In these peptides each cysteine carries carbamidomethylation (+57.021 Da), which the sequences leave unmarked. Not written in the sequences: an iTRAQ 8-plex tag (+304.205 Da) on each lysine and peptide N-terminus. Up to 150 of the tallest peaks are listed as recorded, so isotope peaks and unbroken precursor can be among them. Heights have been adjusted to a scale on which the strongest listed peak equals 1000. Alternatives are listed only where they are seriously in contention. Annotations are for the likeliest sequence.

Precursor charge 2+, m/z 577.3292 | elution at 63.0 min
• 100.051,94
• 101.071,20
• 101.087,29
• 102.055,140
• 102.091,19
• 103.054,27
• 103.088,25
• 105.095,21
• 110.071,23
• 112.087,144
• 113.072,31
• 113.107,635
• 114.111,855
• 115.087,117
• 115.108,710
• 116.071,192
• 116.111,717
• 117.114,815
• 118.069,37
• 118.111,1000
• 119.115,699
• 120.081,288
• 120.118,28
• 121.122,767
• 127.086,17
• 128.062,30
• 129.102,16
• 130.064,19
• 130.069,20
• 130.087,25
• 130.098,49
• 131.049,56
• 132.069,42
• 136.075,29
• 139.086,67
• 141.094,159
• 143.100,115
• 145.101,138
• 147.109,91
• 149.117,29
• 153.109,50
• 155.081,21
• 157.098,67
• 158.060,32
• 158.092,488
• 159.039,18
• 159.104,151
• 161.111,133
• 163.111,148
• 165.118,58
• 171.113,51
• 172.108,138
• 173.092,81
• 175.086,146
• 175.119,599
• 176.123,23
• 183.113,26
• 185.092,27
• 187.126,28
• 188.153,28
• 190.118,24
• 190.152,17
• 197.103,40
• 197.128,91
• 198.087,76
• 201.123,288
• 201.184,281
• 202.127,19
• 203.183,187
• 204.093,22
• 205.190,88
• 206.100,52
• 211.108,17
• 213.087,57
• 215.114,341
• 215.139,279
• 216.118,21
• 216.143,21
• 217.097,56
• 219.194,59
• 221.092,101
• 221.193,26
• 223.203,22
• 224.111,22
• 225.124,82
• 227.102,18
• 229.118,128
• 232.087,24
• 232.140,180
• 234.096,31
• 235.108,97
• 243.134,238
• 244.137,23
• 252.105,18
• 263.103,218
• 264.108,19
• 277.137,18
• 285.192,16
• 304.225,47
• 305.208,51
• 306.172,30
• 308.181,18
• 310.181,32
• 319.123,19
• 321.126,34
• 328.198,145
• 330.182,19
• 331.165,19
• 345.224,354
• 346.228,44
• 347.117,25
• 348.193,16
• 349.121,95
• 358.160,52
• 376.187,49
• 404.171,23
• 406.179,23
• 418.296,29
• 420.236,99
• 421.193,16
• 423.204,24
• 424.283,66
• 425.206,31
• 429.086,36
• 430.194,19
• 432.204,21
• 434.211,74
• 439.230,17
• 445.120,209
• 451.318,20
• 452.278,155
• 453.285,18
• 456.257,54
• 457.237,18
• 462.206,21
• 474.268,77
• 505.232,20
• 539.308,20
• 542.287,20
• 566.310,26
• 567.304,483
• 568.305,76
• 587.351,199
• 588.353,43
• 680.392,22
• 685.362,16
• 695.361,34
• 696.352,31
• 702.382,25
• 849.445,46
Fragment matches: y1 +R 175.119 | y2 +G 232.140 | y3 +I 345.224 | y4 +E 474.268 | y5 +I 587.351 | y6 +D 702.382 | b1 +F 452.278 | b2 +D 567.304 | b3 +I 680.392 | y1-17 158.092 | y2-17 215.114 | y3-17 328.198 | y4-18 456.257 | y4-17 457.237 | a1 424.283 | a2 539.308 | internal DIE 358.160 | imm. E 102.055 | imm. R-17 112.087 | intact tag 305.208 | tag reporter 113.107 | tag reporter 114.111 | tag reporter 115.108 | tag reporter 116.111 | tag reporter 117.114 | tag reporter 118.111 | tag reporter 119.115 | tag reporter 120.118 | tag reporter 121.122 | y1 M+1 176.123 | y2-17 M+1 216.118 | y3 M+1 346.228 | b1 M+1 453.285 | b2 M+1 568.305 | y5 M+1 588.353
Suggested sequence: FDIEIGR, 65%; else FDIELGR, 30%
The I/L forms fit the peaks equally well.
Neutral mass: 1152.644 Da

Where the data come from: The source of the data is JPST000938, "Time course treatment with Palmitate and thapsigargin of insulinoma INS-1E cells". This sample is of Rattus rattus origin. Conditions of this sample: material: INS-1E insulinoma cells; strain: INS-1E. Peptides were produced with trypsin as the protease. Instrument and fragmentation method: LTQ Orbitrap Velos, HCD.